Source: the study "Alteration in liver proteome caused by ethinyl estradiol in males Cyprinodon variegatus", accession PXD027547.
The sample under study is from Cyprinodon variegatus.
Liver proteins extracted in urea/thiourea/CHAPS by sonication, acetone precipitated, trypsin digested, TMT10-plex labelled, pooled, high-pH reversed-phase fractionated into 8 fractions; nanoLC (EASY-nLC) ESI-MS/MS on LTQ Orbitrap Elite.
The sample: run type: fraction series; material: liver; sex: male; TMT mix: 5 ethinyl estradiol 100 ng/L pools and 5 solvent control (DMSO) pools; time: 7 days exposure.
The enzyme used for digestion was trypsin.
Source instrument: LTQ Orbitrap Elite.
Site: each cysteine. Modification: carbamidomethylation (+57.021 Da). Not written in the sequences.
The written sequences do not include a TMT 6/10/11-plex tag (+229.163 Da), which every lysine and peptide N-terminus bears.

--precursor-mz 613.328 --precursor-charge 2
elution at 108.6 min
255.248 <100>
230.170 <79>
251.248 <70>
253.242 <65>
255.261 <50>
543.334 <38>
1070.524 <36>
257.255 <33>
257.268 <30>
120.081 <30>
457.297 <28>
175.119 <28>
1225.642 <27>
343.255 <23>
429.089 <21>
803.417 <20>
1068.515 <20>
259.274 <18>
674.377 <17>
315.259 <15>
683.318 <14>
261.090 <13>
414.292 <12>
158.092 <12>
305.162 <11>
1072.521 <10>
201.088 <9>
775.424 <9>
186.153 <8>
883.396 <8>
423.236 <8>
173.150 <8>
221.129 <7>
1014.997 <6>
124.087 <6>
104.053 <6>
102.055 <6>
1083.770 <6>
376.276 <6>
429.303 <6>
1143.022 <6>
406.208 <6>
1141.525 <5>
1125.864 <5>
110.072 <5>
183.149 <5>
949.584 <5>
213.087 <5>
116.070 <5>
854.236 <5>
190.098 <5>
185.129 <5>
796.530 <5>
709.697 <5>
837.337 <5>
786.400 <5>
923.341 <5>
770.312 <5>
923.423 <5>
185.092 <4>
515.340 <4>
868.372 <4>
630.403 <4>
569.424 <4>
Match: LAEMETFR
Match confidence: 0.99
Mods: only the fixed ones | Calculated monoisotopic mass: 1224.6375 Da | Backbone bonds with an ion: 6 of 7 | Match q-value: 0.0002
Explained peaks: cleaved tag (230.170) | b(3) (543.334) | immonium F (120.081) | y(1) (175.119) | precursor (1225.642) | b(1) (343.255) | b(5) (803.417) | b(4) (674.377) | a(1) (315.259) | y(5) (683.318) | b(2) (414.292) | y(1)-NH3 (158.092) | y(2)-NH3 (305.162) | a(5) (775.424) | y(7) (883.396) | y(3) (423.236) | immonium M (104.053) | immonium E (102.055) | y(3)-NH3 (406.208) | a(3) (515.340)